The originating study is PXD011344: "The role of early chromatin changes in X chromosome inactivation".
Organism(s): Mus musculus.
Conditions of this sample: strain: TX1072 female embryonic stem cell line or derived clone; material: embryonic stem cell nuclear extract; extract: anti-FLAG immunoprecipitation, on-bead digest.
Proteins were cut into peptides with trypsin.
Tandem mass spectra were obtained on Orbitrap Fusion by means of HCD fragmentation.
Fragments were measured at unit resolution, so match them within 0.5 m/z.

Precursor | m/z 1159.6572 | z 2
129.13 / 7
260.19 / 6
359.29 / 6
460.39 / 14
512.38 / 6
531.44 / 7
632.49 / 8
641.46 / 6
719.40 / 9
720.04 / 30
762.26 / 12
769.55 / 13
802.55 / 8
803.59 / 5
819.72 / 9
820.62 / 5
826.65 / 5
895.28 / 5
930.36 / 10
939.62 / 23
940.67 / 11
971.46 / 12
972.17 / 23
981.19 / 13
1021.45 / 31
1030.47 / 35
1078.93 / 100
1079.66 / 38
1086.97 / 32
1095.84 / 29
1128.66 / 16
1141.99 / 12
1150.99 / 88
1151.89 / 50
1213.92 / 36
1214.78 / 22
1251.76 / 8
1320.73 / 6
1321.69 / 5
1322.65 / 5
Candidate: EIIREQGLKGTYQGLTATVLK
Match confidence: almost certain
PTMs: none | Calculated monoisotopic mass: 2317.3005 Da | Backbone bonds with an ion: 13 of 20 | From protein: Tricarboxylate transport protein, mitochondrial (Slc25a1, Q8JZU2) | Location: 170-190 | Organism: Mus musculus | Neutral mass: 2317.300 Da | Residues whose order the peaks leave open: E1-R4, G10-Q13, G14-L15
Assignments:
129.13 / 7 (y1-H2O)
260.19 / 6 (y2)
359.29 / 6 (y3)
460.39 / 14 (y4)
512.38 / 6 (b4)
531.44 / 7 (y5)
632.49 / 8 (y6)
641.46 / 6 (b5)
719.40 / 9 (?)
720.04 / 30 (?)
762.26 / 12 (?)
769.55 / 13 (b6)
802.55 / 8 (y8)
803.59 / 5 (y8 13C)
819.72 / 9 (?)
820.62 / 5 (?)
826.65 / 5 (b7)
895.28 / 5 (y17-H2O^2)
930.36 / 10 (b17^2)
939.62 / 23 (b8)
940.67 / 11 (b8 13C)
971.46 / 12 (?)
972.17 / 23 (?)
981.19 / 13 (?)
1021.45 / 31 (?)
1030.47 / 35 (b19^2)
1078.93 / 100 (?)
1079.66 / 38 (?)
1086.97 / 32 (b20^2)
1095.84 / 29 (?)
1128.66 / 16 (?)
1141.99 / 12 (?)
1150.99 / 88 (parent-H2O^2)
1151.89 / 50 (?)
1213.92 / 36 (?)
1214.78 / 22 (?)
1251.76 / 8 (y12)
1320.73 / 6 (?)
1321.69 / 5 (?)
1322.65 / 5 (?)